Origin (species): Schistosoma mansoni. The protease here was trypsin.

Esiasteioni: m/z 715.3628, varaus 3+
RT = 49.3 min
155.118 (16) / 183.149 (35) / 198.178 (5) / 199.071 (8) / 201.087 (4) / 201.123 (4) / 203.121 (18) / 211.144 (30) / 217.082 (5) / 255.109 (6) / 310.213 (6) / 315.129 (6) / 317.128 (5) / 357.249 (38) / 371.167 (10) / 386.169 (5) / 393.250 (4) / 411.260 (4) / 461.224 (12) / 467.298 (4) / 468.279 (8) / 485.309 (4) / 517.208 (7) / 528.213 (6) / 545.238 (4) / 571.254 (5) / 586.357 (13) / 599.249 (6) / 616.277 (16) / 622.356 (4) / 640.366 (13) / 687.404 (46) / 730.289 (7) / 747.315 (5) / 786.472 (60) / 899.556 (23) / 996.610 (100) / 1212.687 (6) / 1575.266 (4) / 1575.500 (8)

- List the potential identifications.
  VMAENAMGQSEPLVTTQPIK
Assignment confidence: secure
Alternative assignments: nothing close

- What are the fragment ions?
  y3 (357.249); y4 (485.309); y5 (586.357); y6 (687.404); y7 (786.472); y8 (899.556); y9 (996.610); y11 (1212.687); b5 (545.238); b6 (616.277); b7 (747.315); y4-H2O (467.298); y4-NH3 (468.279); b5-NH3 (528.213); b6-NH3 (599.249); b7-NH3 (730.289); a2 (203.121); int. PL-CO (183.149); int. SE-H2O (199.071); int. AE (201.087); int. VT (201.123); int. PL (211.144); int. SE (217.082); int. PLV (310.213); int. AEN (315.129); int. NAM (317.128); int. AENA (386.169); int. PLVT (411.260); int. PLVTTQ (640.366)

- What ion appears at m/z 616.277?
  That's b6 at m/z 616.277, in other words the first 6 residues (VMAENA), charge 1+.

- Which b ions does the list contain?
  b5, b6 and b7.

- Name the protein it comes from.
  non-specific serine/threonine protein kinase (A0A5K4ELN3), residues 3165 to 3184 (shared; other genes: 1).